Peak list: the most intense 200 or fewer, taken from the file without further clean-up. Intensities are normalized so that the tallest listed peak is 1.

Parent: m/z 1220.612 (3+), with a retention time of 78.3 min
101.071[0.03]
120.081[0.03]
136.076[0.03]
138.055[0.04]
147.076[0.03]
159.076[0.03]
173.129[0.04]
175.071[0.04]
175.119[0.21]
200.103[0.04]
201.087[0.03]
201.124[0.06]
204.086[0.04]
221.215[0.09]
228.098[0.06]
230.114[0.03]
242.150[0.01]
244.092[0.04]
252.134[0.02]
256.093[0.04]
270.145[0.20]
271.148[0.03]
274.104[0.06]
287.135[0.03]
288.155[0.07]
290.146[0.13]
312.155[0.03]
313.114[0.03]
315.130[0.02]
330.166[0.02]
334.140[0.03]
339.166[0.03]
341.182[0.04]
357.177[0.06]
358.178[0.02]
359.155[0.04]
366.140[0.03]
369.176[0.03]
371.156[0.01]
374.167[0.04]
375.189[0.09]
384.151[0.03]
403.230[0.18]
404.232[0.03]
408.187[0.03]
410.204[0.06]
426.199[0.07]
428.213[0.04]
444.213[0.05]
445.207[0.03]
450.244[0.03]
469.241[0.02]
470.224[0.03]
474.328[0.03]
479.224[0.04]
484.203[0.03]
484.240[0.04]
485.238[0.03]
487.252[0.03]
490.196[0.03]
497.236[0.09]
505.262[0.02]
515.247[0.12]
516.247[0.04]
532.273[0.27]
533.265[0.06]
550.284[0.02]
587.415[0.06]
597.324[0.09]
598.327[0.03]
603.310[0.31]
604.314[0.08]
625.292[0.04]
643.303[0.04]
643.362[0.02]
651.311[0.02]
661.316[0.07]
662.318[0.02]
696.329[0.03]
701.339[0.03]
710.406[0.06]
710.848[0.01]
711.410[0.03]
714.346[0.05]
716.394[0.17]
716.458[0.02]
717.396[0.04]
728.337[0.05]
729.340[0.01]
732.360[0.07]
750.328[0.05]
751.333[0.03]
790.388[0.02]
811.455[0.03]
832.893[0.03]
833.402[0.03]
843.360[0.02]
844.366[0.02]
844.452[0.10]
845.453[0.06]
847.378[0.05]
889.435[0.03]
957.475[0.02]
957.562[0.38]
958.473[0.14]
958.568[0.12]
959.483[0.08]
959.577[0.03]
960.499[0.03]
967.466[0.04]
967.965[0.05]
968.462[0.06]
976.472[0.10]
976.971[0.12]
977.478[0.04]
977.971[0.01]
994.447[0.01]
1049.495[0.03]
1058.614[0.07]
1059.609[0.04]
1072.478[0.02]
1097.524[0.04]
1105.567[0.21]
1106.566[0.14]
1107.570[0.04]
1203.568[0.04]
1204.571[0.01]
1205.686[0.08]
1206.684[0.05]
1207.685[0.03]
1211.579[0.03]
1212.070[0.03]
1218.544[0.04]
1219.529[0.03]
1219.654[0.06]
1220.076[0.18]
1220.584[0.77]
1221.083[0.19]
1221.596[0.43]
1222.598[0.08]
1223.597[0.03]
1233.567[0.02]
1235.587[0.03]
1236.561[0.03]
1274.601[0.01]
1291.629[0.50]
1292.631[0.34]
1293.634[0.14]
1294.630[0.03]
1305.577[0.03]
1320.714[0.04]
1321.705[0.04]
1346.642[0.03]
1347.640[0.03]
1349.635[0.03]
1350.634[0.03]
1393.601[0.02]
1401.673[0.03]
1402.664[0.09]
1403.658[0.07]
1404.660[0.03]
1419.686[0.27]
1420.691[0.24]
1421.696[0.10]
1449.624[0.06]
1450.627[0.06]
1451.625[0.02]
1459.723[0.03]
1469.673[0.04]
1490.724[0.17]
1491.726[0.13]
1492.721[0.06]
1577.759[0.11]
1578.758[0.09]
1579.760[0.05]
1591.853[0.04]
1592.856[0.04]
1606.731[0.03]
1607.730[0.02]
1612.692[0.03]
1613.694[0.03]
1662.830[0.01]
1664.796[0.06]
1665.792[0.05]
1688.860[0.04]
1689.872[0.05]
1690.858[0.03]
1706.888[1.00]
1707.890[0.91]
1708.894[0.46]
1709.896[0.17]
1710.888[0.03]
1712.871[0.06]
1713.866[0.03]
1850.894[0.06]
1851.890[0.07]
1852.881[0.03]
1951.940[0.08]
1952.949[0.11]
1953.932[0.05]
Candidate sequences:
  (ac)-EEIKALREAHDAFRSSLSSAQADFNQLAELDR - highly likely, 90%
Chemical formula: C156H247N47O55; Backbone bonds with an ion: 15 of 31; Taxon: Homo sapiens; Residues the ladder does not order: E1-R14, A22-D23, F24-N25
Peaks accounted for: 101.071: imm. Q | 120.081: imm. F | 175.119: y1 | 270.145: int(SSL-18) | 271.148: int(SSL-18)+i | 287.135: int(SAQ) | 288.155: int(SSL) | 290.146: y2 | 315.130: int(QAD) | 334.140: int(DAF) | 374.167: int(SSAQ) | 375.189: int(SSLS) | 403.230: y3 | 404.232: y3+i | 515.247: y4-17 | 516.247: y4-17+i | 532.273: y4 | 603.310: y5 | 604.314: y5+i | 701.339: y12-18^2 | 716.394: y6 | 717.396: y6+i | 832.893: y15^2 | 844.452: y7 | 845.453: y7+i | 889.435: y16^2 | 967.466: y18-18^2 | 967.965: y18-18^2+i | 968.462: y18-18^2+2i | 976.472: y18^2 | 976.971: y18^2+i | 977.478: y18^2+2i | 977.971: y18^2+3i | 1105.567: y9 | 1106.566: y9+i | 1107.570: y9+2i | 1203.568: y10-17 | 1204.571: y10-17+i | 1274.601: y11-17 | 1291.629: y11 | 1292.631: y11+i | 1293.634: y11+2i | 1294.630: y11+3i | 1401.673: y12-18 | 1402.664: y12-17 | 1403.658: y12-17+i | 1404.660: y12-17+2i | 1419.686: y12 | 1420.691: y12+i | 1421.696: y12+2i | 1490.724: y13 | 1491.726: y13+i | 1492.721: y13+2i | 1577.759: y14 | 1578.758: y14+i | 1579.760: y14+2i | 1664.796: y15 | 1665.792: y15+i | 1951.940: y18 | 1952.949: y18+i

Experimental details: Species: Homo sapiens. Experimental condition: material: kidney tissue; method: LC-MS/MS, Q Exactive HF. Fragmentation type: HCD.